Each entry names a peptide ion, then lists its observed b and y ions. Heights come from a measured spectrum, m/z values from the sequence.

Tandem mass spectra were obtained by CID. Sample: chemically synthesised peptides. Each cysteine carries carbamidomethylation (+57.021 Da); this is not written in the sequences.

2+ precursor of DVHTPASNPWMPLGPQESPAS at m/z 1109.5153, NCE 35
```
ion 453.209: 2 <b4>
ion 621.299: 2 <b6>
ion 715.326: 5 <y7>
ion 752.356: 2 <b14^2+>
ion 772.347: 9 <y8>
ion 822.374: 11 <b8>
ion 885.431: 2 <y9>
ion 919.427: 2 <b9>
ion 929.433: 2 <b17^2+>
ion 972.949: 7 <b18^2+>
ion 982.484: 100 <y10>
ion 1002.468: 2 <y19^2+>
ion 1021.475: 2 <b19^2+>
ion 1052.002: 6 <y20^2+>
ion 1056.994: 27 <b20^2+>
ion 1236.547: 86 <b11>
ion 1299.604: 1 <y12>
ion 1396.657: 15 <y13>
ion 1446.683: 15 <b13>
ion 1503.705: 7 <b14>
ion 1510.699: 2 <y14>
ion 1597.732: 1 <y15>
ion 1857.859: 3 <b17>
ion 1944.891: 4 <b18>
```

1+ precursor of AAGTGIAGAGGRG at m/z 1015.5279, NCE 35
```
ion 346.183: 3 <y4>
ion 417.220: 5 <y5>
ion 471.256: 2 <b6>
ion 474.242: 6 <y6>
ion 542.293: 1 <b7>
ion 545.279: 6 <y7>
ion 599.315: 2 <b8>
ion 658.363: 2 <y8>
ion 670.352: 2 <b9>
ion 715.385: 4 <y9>
ion 727.373: 9 <b10>
ion 784.395: 2 <b11>
ion 816.432: 4 <y10>
ion 873.454: 6 <y11>
ion 940.496: 100 <b12>
```

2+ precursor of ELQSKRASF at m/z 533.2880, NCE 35
```
ion 166.086: 5 <y1>
ion 243.134: 6 <b2>
ion 253.118: 10 <y2>
ion 304.679: 1 <y5^2+>
ion 324.155: 2 <y3>
ion 348.195: 5 <y6^2+>
ion 371.193: 8 <b3>
ion 371.714: 5 <b6^2+>
ion 407.233: 6 <b7^2+>
ion 412.225: 43 <y7^2+>
ion 450.749: 77 <b8^2+>
ion 458.225: 4 <b4>
ion 468.767: 100 <y8^2+>
ion 480.257: 52 <y4>
ion 586.320: 2 <b5>
ion 608.352: 29 <y5>
ion 695.383: 93 <y6>
ion 742.421: 6 <b6>
ion 813.458: 5 <b7>
ion 823.442: 40 <y7>
ion 900.490: 3 <b8>
```

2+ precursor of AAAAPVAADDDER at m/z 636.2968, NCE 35
```
ion 214.119: 9 <b3>
ion 285.156: 18 <b4>
ion 304.162: 5 <y2>
ion 382.208: 1 <b5>
ion 419.188: 1 <y3>
ion 481.277: 7 <b6>
ion 494.223: 45 <y9^2+>
ion 529.741: 15 <y10^2+>
ion 534.215: 2 <y4>
ion 552.314: 9 <b7>
ion 565.260: 8 <y11^2+>
ion 623.351: 5 <b8>
ion 649.242: 7 <y5>
ion 720.279: 13 <y6>
ion 738.378: 1 <b9>
ion 791.317: 12 <y7>
ion 890.385: 3 <y8>
ion 968.432: 4 <b11>
ion 987.438: 100 <y9>
ion 1058.475: 4 <y10>
ion 1129.512: 2 <y11>
```

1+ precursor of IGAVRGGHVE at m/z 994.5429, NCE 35
```
ion 341.218: 4 <b4>
ion 384.188: 3 <y3>
ion 441.209: 6 <y4>
ion 497.319: 15 <b5>
ion 498.231: 32 <y5>
ion 554.341: 5 <b6>
ion 611.362: 10 <b7>
ion 654.332: 5 <y6>
ion 748.421: 18 <b8>
ion 753.400: 9 <y7>
ion 824.437: 7 <y8>
ion 847.490: 100 <b9>
ion 881.459: 3 <y9>
```

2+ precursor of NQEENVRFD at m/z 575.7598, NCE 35
```
ion 243.109: 31 <b2>
ion 268.645: 1 <y4^2+>
ion 281.113: 29 <y2>
ion 325.666: 3 <y5^2+>
ion 372.151: 19 <b3>
ion 390.188: 3 <y6^2+>
ion 435.707: 20 <b7^2+>
ion 437.214: 88 <y3>
ion 454.709: 8 <y7^2+>
ion 501.194: 30 <b4>
ion 509.241: 74 <b8^2+>
ion 518.738: 31 <y8^2+>
ion 536.283: 25 <y4>
ion 615.237: 10 <b5>
ion 650.326: 34 <y5>
ion 714.305: 44 <b6>
ion 779.368: 52 <y6>
ion 870.406: 45 <b7>
ion 908.411: 100 <y7>
ion 1017.475: 3 <b8>
```

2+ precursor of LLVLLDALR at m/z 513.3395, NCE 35
```
ion 175.119: 2 <y1>
ion 227.175: 39 <b2>
ion 288.203: 5 <y2>
ion 326.244: 29 <b3>
ion 359.240: 6 <y3>
ion 400.255: 22 <y7^2+>
ion 439.328: 31 <b4>
ion 456.797: 11 <y8^2+>
ion 474.267: 36 <y4>
ion 552.412: 23 <b5>
ion 587.351: 49 <y5>
ion 667.439: 4 <b6>
ion 700.435: 53 <y6>
ion 738.476: 5 <b7>
ion 799.504: 100 <y7>
ion 851.560: 6 <b8>
ion 912.588: 3 <y8>
```

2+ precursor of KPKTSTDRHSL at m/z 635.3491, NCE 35
```
ion 226.155: 23 <b2>
ion 354.250: 17 <b3>
ion 356.193: 13 <y3>
ion 457.756: 3 <b8^2+>
ion 512.294: 37 <y4>
ion 522.775: 47 <y9^2+>
ion 526.286: 13 <b9^2+>
ion 542.330: 17 <b5>
ion 569.802: 67 <b10^2+>
ion 571.302: 100 <y10^2+>
ion 758.404: 23 <b7>
ion 815.401: 17 <y7>
ion 914.505: 7 <b8>
ion 916.448: 50 <y8>
ion 1044.543: 30 <y9>
ion 1141.596: 13 <y10>
```

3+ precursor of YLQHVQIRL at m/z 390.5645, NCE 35
```
ion 277.155: 30 <b2>
ion 288.203: 6 <y2>
ion 314.711: 6 <y5^2+>
ion 321.174: 3 <b5^2+>
ion 383.240: 18 <y6^2+>
ion 401.287: 8 <y3>
ion 447.269: 100 <y7^2+>
ion 503.811: 64 <y8^2+>
ion 519.796: 5 <b8^2+>
ion 529.346: 14 <y4>
ion 542.272: 5 <b4>
ion 628.414: 6 <y5>
ion 765.473: 2 <y6>
```

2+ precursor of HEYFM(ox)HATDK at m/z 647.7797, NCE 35
```
ion 262.140: 7 <y2>
ion 267.109: 52 <b2>
ion 363.187: 14 <y3>
ion 430.172: 10 <b3>
ion 431.171: 7 <b6^2+>
ion 434.225: 14 <y4>
ion 466.690: 7 <b7^2+>
ion 517.213: 7 <b8^2+>
ion 571.283: 17 <y5>
ion 574.727: 69 <b9^2+>
ion 577.241: 10 <b4>
ion 579.250: 31 <y9^2+>
ion 718.319: 10 <y6>
ion 724.276: 14 <b5>
ion 861.335: 10 <b6>
ion 865.387: 31 <y7>
ion 932.372: 17 <b7>
ion 1028.451: 100 <y8>
ion 1033.420: 7 <b8>
ion 1148.447: 14 <b9>
ion 1157.493: 24 <y9>
```

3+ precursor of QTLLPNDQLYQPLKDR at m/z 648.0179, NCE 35
```
ion 580.825: 4 <y9^2+>
ion 628.378: 4 <y5>
ion 743.886: 100 <y12^2+>
ion 756.436: 1 <y6>
ion 800.428: 7 <y13^2+>
ion 856.970: 15 <y14^2+>
```

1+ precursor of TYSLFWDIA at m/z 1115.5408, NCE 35
```
ion 465.234: 1 <b4>
ion 504.245: 5 <y4>
ion 612.303: 7 <b5>
ion 651.314: 7 <y5>
ion 764.398: 2 <y6>
ion 798.382: 14 <b6>
ion 851.430: 6 <y7>
ion 913.409: 42 <b7>
ion 1026.493: 100 <b8>
```

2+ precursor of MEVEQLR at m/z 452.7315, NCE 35
```
ion 175.119: 3 <y1>
ion 261.090: 47 <b2>
ion 288.203: 5 <y2>
ion 322.690: 2 <y5^2+>
ion 360.159: 11 <b3>
ion 416.262: 9 <y3>
ion 489.201: 3 <b4>
ion 545.304: 32 <y4>
ion 617.260: 2 <b5>
ion 644.373: 100 <y5>
ion 730.344: 2 <b6>
ion 773.415: 17 <y6>
```

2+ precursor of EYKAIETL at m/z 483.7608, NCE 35
```
ion 233.150: 62 <y2>
ion 362.192: 69 <y3>
ion 418.213: 83 <b7^2+>
ion 419.239: 17 <y7^2+>
ion 421.208: 7 <b3>
ion 475.276: 100 <y4>
ion 492.245: 7 <b4>
ion 546.313: 7 <y5>
ion 605.329: 7 <b5>
ion 674.408: 10 <y6>
ion 734.372: 10 <b6>
ion 835.420: 14 <b7>
```